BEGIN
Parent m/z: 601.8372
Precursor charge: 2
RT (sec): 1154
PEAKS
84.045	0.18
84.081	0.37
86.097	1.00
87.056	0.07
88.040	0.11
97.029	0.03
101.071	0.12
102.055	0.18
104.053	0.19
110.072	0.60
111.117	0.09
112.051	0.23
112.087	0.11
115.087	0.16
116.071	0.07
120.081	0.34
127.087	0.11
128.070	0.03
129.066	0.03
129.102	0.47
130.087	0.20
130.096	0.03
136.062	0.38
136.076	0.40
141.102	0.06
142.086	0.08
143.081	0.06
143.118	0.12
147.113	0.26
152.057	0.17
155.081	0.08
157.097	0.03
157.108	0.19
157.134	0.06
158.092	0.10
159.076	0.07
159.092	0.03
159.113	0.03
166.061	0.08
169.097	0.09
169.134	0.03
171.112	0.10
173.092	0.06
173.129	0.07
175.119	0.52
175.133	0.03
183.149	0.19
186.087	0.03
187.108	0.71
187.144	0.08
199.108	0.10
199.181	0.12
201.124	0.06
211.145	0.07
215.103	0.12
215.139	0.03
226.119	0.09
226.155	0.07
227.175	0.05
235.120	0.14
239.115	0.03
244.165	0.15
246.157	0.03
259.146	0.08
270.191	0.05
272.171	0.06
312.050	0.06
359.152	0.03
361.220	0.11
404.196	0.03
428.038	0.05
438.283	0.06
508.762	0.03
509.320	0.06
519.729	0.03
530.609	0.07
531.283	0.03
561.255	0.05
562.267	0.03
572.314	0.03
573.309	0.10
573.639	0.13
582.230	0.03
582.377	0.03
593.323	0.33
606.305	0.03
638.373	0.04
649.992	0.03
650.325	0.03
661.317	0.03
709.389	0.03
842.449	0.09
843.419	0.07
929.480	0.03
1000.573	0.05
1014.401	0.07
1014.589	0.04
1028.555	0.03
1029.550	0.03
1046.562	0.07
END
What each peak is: 175.12 is y1+; 361.22 is y3+; 1046.56 is y9+; 582.38 is b5+; 842.45 is b7+; 929.48 is b8+; 1028.56 is b9+; 157.11 is y1-H2O+; 158.09 is y1-NH3+; 1029.55 is y9-NH3+; 593.32 is precursor-NH3++; 84.05 is imm(E-H2O); 86.10 is imm(L/I); 101.07 is imm(Q); 102.06 is imm(E); 104.05 is imm(M); 112.09 is imm(R-NH3)
Likeliest peptide: RQIALMESVR (strong)
Theoretical neutral mass: 1201.6601 Da
Mass error: -0.2 ppm
Bonds covered: 5 of 9
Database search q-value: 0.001
Source protein: Conserved hypothetical cytosolic protein (CCNA_01139, A0A0H3C6K4)
Residues whose order the peaks leave open: Q2-L5, M6-E7

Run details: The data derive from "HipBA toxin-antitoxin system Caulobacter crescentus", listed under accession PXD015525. Sample origin: Caulobacter vibrioides NA1000. Cells lysed by pressure disruption, TCA/acetone protein precipitation, Lys-C/trypsin digestion, SCX fractionation, Fe-IMAC phosphopeptide enrichment; nano-LC C18 reversed phase, Q Exactive data-dependent MS/MS, positive mode. Sample details: strain: NA1000; material: cells; genotype: wild type; time: exponential phase; medium: PYE; extract: SCX fraction, IMAC phosphopeptide enrichment. Enzyme: trypsin. Instrument and fragmentation method: Q Exactive, HCD.